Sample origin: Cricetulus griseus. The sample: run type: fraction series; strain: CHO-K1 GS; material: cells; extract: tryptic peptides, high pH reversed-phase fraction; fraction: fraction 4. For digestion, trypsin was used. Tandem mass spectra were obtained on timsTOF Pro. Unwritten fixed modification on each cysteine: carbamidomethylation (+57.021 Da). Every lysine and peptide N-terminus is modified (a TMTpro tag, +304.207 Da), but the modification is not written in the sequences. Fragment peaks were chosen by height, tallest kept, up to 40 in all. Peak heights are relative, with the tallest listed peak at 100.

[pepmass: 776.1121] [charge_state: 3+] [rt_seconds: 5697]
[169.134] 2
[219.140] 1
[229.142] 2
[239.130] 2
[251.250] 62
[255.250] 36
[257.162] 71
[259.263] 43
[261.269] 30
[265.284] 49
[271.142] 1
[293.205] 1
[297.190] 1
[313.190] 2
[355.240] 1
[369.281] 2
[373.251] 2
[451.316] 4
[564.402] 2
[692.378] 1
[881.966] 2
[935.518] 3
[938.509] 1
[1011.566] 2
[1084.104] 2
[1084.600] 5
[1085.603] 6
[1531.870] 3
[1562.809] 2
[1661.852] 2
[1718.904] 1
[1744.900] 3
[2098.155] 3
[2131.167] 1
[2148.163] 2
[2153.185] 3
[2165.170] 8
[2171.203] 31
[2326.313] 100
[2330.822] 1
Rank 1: ACGVSRPVIACSVTIK
Certainty: 0.90
PTMs: only the fixed ones | Elemental formula: C88[13C]14H178N24[15N]4O28S2 | Calculated monoisotopic mass: 2325.3158 Da | Explained intensity: 25% | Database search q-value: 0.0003 | Precursor neutral mass: 2325.314 Da | Order taken from the database: A1-V4, S5-R6, P7-A10, C11-S12
Fragment annotation: 451.32 = y1; 564.40 = y2; 692.38 = b4; 881.97 = b14 2+; 935.52 = b6; 938.51 = b15 2+; 1011.57 = y6; 1562.81 = b12; 1661.85 = b13; 1744.90 = b14-H2O; 2326.31 = precursor